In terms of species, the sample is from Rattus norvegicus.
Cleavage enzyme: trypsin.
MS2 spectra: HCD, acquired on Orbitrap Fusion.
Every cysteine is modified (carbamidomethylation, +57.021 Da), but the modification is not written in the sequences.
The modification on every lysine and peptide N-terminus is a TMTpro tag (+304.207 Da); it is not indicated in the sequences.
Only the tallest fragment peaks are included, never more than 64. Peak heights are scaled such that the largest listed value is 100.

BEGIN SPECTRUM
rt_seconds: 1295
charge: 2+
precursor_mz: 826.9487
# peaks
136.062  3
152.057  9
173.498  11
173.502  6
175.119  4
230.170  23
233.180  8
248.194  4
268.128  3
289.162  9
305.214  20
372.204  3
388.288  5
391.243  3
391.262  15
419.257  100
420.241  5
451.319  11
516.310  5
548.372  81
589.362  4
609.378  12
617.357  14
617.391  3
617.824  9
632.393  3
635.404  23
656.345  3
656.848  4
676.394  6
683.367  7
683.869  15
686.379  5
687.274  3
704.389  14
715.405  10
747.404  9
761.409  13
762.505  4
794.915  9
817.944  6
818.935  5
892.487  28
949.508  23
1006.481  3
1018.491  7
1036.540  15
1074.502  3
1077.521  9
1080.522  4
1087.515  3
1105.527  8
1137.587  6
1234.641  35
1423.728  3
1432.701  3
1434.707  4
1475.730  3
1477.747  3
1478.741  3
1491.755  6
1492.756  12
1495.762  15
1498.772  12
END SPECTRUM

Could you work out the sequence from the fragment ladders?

The precursor ion at m/z 826.9487 carries charge 2+, so its neutral mass is 1651.883 Da.

Series: y; read from: C-terminus; start: water plus a proton (19.018):
y1 451.319: +432.301 = K(+304.21)
y2 548.372: +97.053 = P
y3 635.404: +87.032 = S
y5 892.487: +257.083 = a gap (could be C(+57.02) + P, or E + Q, in either order)
y6 949.508: +57.021 = G
y7 1036.540: +87.032 = S
y8 1137.587: +101.047 = T
y9 1234.641: +97.054 = P
The whole peptide (MH+) lies 418.25 above the last y ion, matching N with the terminal +304.21

b ions: N-terminus first, starting mass one proton (1.007):
b1 419.257: +418.250 = N with the terminal +304.21
b2 516.310: +97.053 = P
b3 617.357: +101.047 = T
b4 704.389: +87.032 = S
b5 761.409: +57.020 = G
b7 1018.491: +257.082 = a gap (could be C(+57.02) + P, or E + Q, in either order)
b8 1105.527: +87.036 = S
The whole peptide (MH+ - H2O) lies 529.35 above the last b ion, matching a gap (could be K(+304.21) + P, in either order)

Result: NPTSG[gap 257.082]SPK, incomplete where a mass is shown.

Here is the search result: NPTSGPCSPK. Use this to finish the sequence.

- PC[Carbamidomethyl]: calculated 257.083, observed 257.082
The whole peptide comes to 1651.885 Da, against 1651.883 measured.

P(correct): 0.99
Annotated peaks:
305.214: tag ion
391.262: a1
419.257: b1
451.319: y1
516.310: b2
548.372: y2
589.362: a3
617.357: b3
617.391: y3-H2O
617.824: y9(2+)
635.404: y3
676.394: a4
686.379: b4-H2O
704.389: b4
761.409: b5
817.944: precursor-H2O(2+)
892.487: y5
949.508: y6
1018.491: b7
1036.540: y7
1087.515: b8-H2O
1105.527: b8
1137.587: y8
1234.641: y9